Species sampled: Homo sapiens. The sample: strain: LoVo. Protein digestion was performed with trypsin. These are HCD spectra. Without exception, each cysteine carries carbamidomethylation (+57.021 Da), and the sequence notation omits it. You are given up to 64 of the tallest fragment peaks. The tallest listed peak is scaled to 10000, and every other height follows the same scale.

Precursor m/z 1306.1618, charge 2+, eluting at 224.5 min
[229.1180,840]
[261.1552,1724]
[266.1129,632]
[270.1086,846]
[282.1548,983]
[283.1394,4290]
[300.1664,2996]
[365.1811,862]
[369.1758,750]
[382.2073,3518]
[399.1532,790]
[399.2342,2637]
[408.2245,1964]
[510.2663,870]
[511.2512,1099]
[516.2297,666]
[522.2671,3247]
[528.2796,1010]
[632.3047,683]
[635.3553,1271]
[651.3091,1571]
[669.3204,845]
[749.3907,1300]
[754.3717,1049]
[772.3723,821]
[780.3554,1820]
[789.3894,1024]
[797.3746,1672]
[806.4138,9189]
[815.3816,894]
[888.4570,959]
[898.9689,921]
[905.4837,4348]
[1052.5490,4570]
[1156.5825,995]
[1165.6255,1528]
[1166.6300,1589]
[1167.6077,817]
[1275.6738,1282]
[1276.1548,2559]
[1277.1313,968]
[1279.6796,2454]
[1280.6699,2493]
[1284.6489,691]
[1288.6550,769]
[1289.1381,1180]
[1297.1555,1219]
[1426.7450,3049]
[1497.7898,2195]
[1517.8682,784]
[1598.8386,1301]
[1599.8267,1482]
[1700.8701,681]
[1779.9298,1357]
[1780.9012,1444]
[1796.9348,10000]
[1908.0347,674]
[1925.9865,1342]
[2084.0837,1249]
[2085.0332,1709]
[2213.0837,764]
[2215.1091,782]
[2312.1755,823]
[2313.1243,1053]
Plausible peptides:
#1 [Carbamyl]-QKVEGTEPTTAFNLFVGNLNFNK - 55%
#2 QK[Carbamyl]VEGTEPTTAFNLFVGNLNFNK - 45%
Protein match: Nucleolin (NCL, P19338)
Location: 296-318
Precursor neutral mass: 2610.309 Da
Annotated peaks, assuming the first:
[229.1180,840] <internal VE>
[261.1552,1724] <y2>
[266.1129,632] <?>
[270.1086,846] <?>
[282.1548,983] <b2-18>
[283.1394,4290] <b2-17>
[300.1664,2996] <b2>
[365.1811,862] <?>
[369.1758,750] <?>
[382.2073,3518] <b3-17>
[399.1532,790] <?>
[399.2342,2637] <b3>
[408.2245,1964] <y3>
[510.2663,870] <b4-18>
[511.2512,1099] <b4-17>
[516.2297,666] <?>
[522.2671,3247] <y4>
[528.2796,1010] <b4>
[632.3047,683] <internal PTTAFN>
[635.3553,1271] <y5>
[651.3091,1571] <?>
[669.3204,845] <b6-17>
[749.3907,1300] <y6>
[754.3717,1049] <?>
[772.3723,821] <?>
[780.3554,1820] <?>
[789.3894,1024] <y7-17>
[797.3746,1672] <b7-18>
[806.4138,9189] <y7>
[815.3816,894] <b7>
[888.4570,959] <y8-17>
[898.9689,921] <y16^2+>
[905.4837,4348] <y8>
[1052.5490,4570] <y9>
[1156.5825,995] <y21^2+>
[1165.6255,1528] <y10>
[1166.6300,1589] <y10 M+1>
[1167.6077,817] <?>
[1275.6738,1282] <?>
[1276.1548,2559] <?>
[1277.1313,968] <?>
[1279.6796,2454] <y11>
[1280.6699,2493] <?>
[1284.6489,691] <?>
[1288.6550,769] <?>
[1289.1381,1180] <?>
[1297.1555,1219] <parent-18^2+>
[1426.7450,3049] <y12>
[1497.7898,2195] <y13>
[1517.8682,784] <?>
[1598.8386,1301] <y14>
[1599.8267,1482] <?>
[1700.8701,681] <?>
[1779.9298,1357] <?>
[1780.9012,1444] <?>
[1796.9348,10000] <y16>
[1908.0347,674] <?>
[1925.9865,1342] <y17>
[2084.0837,1249] <?>
[2085.0332,1709] <?>
[2213.0837,764] <y20>
[2215.1091,782] <?>
[2312.1755,823] <y21>
[2313.1243,1053] <?>